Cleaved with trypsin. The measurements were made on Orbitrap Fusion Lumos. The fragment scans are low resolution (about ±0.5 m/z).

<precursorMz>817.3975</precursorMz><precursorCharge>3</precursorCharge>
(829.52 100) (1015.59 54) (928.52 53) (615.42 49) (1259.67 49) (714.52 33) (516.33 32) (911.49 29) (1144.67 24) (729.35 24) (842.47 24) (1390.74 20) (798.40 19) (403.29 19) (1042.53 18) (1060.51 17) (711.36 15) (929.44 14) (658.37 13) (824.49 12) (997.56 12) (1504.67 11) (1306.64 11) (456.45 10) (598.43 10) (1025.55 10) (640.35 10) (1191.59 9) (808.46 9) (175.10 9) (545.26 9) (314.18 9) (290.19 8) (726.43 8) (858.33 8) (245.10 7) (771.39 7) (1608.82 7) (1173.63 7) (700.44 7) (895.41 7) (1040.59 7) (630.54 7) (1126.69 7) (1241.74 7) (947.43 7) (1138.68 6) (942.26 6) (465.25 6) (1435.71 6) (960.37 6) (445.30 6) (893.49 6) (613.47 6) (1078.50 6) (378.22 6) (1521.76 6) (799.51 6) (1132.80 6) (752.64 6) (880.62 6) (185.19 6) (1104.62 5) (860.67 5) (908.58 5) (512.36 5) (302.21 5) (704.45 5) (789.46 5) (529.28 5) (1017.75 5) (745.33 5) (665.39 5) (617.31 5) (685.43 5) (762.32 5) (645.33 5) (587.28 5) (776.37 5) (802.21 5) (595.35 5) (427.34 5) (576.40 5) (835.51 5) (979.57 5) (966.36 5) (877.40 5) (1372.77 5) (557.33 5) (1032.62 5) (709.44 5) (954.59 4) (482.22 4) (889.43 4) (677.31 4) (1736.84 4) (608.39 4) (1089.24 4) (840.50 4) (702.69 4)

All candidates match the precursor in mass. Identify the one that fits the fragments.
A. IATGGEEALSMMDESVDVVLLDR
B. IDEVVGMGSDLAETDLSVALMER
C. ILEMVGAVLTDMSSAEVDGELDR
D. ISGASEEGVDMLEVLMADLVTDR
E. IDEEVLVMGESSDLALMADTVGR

IATGGEEALSMMDESVDVVLLDR, option A. b and y ions that find a matching peak: 27 for A, 4 for B, 7 for C, 9 for D and 4 for E.

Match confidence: confident, 99%
Assignments: 175.10 [y1], 290.19 [y2], 403.29 [y3], 516.33 [y4], 615.42 [y5], 714.52 [y6], 829.52 [y7], 928.52 [y8], 1015.59 [y9], 1144.67 [y10], 1259.67 [y11], 630.54 [y11++], 1390.74 [y12], 1521.76 [y13], 1608.82 [y14], 185.19 [b2], 529.28 [b6], 658.37 [b7], 729.35 [b8], 842.47 [b9], 1060.51 [b11], 1191.59 [b12], 1306.64 [b13], 1435.71 [b14], 1736.84 [b17], 1138.68 [b22++], 598.43 [y5-NH3], 997.56 [y9-H2O], 1126.69 [y10-H2O], 640.35 [b7-H2O], 711.36 [b8-H2O], 824.49 [b9-H2O], 911.49 [b10-H2O], 1042.53 [b11-H2O], 587.28 [b12-H2O++], 1504.67 [b15-H2O or y13-NH3]